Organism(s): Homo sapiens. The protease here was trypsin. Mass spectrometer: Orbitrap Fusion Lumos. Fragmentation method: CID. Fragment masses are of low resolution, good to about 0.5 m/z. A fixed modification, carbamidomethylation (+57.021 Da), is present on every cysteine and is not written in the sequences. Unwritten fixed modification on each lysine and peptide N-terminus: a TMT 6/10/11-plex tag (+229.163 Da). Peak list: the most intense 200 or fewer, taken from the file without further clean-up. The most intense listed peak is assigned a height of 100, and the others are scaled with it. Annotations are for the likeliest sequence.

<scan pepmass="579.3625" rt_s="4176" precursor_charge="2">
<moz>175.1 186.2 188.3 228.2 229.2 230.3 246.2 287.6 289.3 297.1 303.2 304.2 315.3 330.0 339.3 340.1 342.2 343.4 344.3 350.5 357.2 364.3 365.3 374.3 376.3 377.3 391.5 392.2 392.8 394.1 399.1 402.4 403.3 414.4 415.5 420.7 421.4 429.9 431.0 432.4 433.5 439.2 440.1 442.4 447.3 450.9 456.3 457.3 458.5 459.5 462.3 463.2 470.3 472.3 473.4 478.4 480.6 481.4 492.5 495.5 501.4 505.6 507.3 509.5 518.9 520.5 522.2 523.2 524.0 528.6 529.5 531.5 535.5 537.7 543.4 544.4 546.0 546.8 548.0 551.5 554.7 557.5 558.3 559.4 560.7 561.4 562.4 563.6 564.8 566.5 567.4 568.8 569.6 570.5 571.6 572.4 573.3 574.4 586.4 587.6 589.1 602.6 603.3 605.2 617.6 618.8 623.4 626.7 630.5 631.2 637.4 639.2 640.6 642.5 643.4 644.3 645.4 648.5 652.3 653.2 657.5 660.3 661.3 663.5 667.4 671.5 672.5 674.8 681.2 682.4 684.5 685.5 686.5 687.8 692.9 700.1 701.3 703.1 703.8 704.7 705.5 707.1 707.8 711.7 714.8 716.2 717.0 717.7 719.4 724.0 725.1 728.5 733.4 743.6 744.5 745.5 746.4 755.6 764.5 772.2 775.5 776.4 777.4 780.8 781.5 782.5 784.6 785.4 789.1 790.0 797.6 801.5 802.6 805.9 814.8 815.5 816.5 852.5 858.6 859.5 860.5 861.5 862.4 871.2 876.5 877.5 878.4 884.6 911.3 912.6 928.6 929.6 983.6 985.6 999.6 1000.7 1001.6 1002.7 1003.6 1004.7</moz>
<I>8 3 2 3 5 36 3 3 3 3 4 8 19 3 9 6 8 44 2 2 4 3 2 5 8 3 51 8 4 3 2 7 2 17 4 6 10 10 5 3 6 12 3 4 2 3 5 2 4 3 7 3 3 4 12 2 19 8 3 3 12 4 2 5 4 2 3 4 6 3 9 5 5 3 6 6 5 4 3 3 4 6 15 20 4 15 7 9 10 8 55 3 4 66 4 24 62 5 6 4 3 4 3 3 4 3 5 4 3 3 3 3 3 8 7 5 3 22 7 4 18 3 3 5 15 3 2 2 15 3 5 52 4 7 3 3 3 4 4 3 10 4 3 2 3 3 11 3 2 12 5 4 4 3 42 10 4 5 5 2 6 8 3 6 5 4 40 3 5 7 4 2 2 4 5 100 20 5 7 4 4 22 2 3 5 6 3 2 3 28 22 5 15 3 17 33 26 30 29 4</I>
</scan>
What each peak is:
y2 246.2
a1 315.3
b1 343.4
y3 374.3
b2 414.4
b2 13C 415.5
a3 or y4 473.4
b3 501.4
precursor-H2O++ 570.5
b4 572.4
y6 657.5
b5-H2O 667.4
b5 685.5
b5 13C 686.5
y7 744.5
y7 13C 745.5
b6 784.6
b6 13C 785.4
y8 815.5
y8 13C 816.5
b7 912.6
b8 983.6
Rank 1: IASAIVQAR
Confidence: very strong, 99%
Could also be: none
Mods: only the fixed ones | Chemical formula: C48[13C]4H93N14[15N]O14 | Monoisotopic mass: 1156.7131 Da | Intensity explained: 31% | Backbone bonds with an ion: 8 of 8 | Protein's organism: Homo sapiens | Neutral mass: 1156.710 Da | Residues whose order the peaks leave open: none